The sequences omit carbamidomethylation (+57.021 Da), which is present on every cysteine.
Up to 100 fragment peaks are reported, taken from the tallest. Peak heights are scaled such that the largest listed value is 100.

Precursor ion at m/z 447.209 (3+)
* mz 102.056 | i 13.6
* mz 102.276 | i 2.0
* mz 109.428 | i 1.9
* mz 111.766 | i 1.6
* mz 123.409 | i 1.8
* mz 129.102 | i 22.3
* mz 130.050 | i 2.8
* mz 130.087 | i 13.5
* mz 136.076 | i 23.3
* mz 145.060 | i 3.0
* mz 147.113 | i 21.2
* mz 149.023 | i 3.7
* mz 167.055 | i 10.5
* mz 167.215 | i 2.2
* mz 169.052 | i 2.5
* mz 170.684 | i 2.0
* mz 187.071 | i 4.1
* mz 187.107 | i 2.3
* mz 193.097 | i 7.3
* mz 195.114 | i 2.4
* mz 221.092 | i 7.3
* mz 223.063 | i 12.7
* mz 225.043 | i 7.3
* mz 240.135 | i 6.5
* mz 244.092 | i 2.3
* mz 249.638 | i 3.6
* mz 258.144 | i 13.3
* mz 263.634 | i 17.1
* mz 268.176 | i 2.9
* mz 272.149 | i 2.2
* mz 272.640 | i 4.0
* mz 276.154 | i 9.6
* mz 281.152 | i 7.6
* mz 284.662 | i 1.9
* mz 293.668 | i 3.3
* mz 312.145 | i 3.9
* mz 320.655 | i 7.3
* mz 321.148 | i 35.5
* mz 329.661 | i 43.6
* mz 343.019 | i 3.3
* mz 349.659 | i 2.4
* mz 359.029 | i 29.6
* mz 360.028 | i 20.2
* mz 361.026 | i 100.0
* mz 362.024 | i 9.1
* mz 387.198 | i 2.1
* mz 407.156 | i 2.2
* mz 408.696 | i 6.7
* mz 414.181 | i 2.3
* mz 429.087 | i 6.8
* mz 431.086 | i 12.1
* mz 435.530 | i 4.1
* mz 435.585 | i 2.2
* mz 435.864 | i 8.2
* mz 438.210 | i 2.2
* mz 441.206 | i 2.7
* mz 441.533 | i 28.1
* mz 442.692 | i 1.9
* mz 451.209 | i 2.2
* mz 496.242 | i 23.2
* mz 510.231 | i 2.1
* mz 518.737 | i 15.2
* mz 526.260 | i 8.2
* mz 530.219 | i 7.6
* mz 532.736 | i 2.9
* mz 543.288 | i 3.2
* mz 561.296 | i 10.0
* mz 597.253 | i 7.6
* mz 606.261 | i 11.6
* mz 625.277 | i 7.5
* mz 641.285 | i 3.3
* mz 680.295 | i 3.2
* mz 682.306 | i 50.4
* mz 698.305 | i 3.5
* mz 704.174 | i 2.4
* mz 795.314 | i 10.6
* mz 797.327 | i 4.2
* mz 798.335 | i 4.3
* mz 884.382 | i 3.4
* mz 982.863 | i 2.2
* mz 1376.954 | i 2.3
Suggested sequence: KREEN[+0.9840]GEGYEK
How sure: near certain
Chemical formula: C55H86N16O23
Calculated monoisotopic mass: 1338.6052 Da
Protein: Guanine nucleotide exchange factor DBS (MCF2L, O15068)
Residues: 874-884
Measured neutral mass: 1338.605 Da
Assigned peaks: immonium E = 102.056 | y1-18 = 129.102 | y1-17 = 130.087 | immonium Y = 136.076 | y1 = 147.113 | int. GE = 187.071 | int. GY-28 = 193.097 | int. GY = 221.092 | int. GEG = 244.092 | y2-18 = 258.144 | b4-17^2 = 263.634 | b2-17 = 268.176 | b4^2 = 272.149 | y2 = 276.154 | b5-18^2 = 320.655 | b5-17^2 = 321.148 | b5^2 = 329.661 | b6-17^2 = 349.659 | int. GEGY = 407.156 | b7-17^2 = 414.181 | parent-18^3 = 441.206 | parent-17^3 = 441.533 | b8-17^2 = 442.692 | b8^2 = 451.209 | y4 = 496.242 | b4-17 = 526.260 | int. REEN[+0.9840] = 530.219 | b9^2 = 532.736 | b4 = 543.288 | b10^2 = 597.253 | y10^2 = 606.261 | y5 = 625.277 | b5-17 = 641.285 | y6 = 682.306 | b6-17 = 698.305 | y7 = 797.327 | y7 M+1 = 798.335 | b8-17 = 884.382

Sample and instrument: This one is from Homo sapiens. Experimental condition: material: colorectal tissue, microdissected cells (FFPE); clinical group: adenoma. Enzyme: trypsin. The technique used to fragment the peptides was HCD.